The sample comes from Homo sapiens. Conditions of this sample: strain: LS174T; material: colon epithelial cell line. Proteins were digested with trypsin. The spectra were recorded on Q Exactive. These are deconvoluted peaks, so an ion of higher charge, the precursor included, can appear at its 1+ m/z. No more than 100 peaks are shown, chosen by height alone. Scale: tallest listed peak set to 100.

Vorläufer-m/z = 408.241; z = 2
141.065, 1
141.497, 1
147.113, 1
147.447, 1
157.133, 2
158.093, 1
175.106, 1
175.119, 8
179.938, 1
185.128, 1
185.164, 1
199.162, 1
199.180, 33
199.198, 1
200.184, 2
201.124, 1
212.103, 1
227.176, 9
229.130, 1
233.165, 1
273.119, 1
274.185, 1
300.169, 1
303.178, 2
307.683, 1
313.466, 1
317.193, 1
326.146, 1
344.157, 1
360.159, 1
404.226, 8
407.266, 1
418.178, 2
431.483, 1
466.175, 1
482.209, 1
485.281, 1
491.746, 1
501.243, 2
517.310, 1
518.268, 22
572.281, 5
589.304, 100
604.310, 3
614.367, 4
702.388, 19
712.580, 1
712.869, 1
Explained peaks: 157.133 -> internal-LA-CO | 158.093 -> y(1)-NH3+ | 175.119 -> y(1)+ | 185.128 -> internal-LA | 199.180 -> a(2)+ | 200.184 -> a(2)+ 13C | 227.176 -> b(2)+ | 229.130 -> y(2)-NH3+ | 273.119 -> internal-ANS | 300.169 -> y(3)-NH3+ | 317.193 -> y(3)+ | 344.157 -> internal-ANSA | 404.226 -> y(4)+ | 501.243 -> y(5)-NH3+ | 518.268 -> y(5)+ | 572.281 -> y(6)-NH3+ | 589.304 -> y(6)+ | 702.388 -> y(7)+
Top candidate: LLANSAAR (confidence 99%)
Elemental formula: C34H62N12O11 | Calculated monoisotopic mass: 814.4661 Da | Share of listed intensity explained: 85% | Bonds covered: 6 of 7 | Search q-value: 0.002 | Residues whose order the peaks leave open: none